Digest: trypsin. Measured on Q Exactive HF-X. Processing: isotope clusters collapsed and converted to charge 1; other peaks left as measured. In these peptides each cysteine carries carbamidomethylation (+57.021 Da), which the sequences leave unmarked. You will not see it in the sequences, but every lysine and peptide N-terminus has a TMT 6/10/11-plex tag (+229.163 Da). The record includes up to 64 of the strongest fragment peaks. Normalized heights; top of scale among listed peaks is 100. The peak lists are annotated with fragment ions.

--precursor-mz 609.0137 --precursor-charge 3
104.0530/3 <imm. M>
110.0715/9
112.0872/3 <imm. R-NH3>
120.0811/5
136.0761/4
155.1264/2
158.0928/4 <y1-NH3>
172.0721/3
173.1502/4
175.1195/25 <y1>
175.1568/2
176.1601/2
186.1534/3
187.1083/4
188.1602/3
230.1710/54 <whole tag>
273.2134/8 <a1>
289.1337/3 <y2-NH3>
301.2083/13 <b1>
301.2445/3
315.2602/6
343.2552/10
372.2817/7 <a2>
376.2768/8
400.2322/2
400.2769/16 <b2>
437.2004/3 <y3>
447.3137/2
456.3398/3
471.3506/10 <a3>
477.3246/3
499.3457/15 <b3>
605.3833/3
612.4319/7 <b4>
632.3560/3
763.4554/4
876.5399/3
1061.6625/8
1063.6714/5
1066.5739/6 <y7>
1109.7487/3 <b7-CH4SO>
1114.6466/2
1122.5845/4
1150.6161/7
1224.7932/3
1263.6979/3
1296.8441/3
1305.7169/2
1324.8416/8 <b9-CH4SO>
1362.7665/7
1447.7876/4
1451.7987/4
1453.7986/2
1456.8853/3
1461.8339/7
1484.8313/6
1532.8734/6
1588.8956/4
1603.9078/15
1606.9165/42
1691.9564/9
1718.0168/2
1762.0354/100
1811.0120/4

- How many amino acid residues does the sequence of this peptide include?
  Residue count: 12.

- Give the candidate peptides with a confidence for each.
  1. AVVLM[Oxidation]GKNTMMR (0.99)

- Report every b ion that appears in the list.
  b1, b2, b3 and b4.

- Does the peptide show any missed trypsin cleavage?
  Number missed: 1, directly after K7.

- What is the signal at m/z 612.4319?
  m/z 612.4319 is identified as b4, representing the first 4 residues (AVVL), charge 1+.

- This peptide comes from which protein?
  Large ribosomal subunit protein uL10 (RPLP0, P05388), residues 51 to 62.